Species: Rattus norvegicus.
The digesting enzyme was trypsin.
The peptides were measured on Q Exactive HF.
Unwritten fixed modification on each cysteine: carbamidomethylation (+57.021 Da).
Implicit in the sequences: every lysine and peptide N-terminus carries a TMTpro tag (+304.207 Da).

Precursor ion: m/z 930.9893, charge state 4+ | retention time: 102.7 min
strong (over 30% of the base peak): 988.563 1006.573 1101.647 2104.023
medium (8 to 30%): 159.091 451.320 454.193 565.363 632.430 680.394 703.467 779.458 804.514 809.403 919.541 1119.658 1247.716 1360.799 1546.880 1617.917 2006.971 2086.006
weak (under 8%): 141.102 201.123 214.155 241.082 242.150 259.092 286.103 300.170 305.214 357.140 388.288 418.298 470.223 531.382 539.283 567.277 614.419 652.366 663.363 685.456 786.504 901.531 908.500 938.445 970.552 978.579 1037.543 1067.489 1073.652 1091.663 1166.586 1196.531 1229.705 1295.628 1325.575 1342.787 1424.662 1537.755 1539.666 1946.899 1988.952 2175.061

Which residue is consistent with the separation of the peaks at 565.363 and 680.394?
The distance between the peaks is 115.031, which fits the residue mass of aspartate (D), 115.027.

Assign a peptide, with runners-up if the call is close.
1. LLTATDSIQLWAPPGSDILEEEEEVDNK	99%

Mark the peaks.
- 159.091: Imm-W
- 201.123: int SI
- 214.155: int IQ-CO
- 241.082: int EE-H2O
- 242.150: int IQ
- 259.092: int EE
- 300.170: int LW
- 305.214: intact tag
- 357.140: int PGSD
- 418.298: b1
- 451.320: y1
- 454.193: int PPGSD
- 470.223: int PGSDI
- 531.382: b2
- 565.363: y2
- 567.277: int PPGSDI
- 614.419: b3-H2O
- 632.430: b3
- 663.363: y3-NH3
- 680.394: y3
- 685.456: b4-H2O
- 703.467: b4
- 779.458: y4
- 786.504: b5-H2O
- 804.514: b5
- 901.531: b6-H2O
- 908.500: y5
- 919.541: b6
- 978.579: a7
- 988.563: b7-H2O
- 1006.573: b7
- 1037.543: y6
- 1091.663: a8
- 1101.647: b8-H2O
- 1119.658: b8
- 1166.586: y7
- 1229.705: b9-H2O
- 1247.716: b9
- 1295.628: y8
- 1342.787: b10-H2O
- 1360.799: b10
- 1424.662: y9
- 1537.755: y10
- 1546.880: b11
- 1617.917: b12
- 1988.952: y15-H2O
- 2006.971: y15
- 2086.006: y16-H2O
- 2104.023: y16
- 2175.061: y17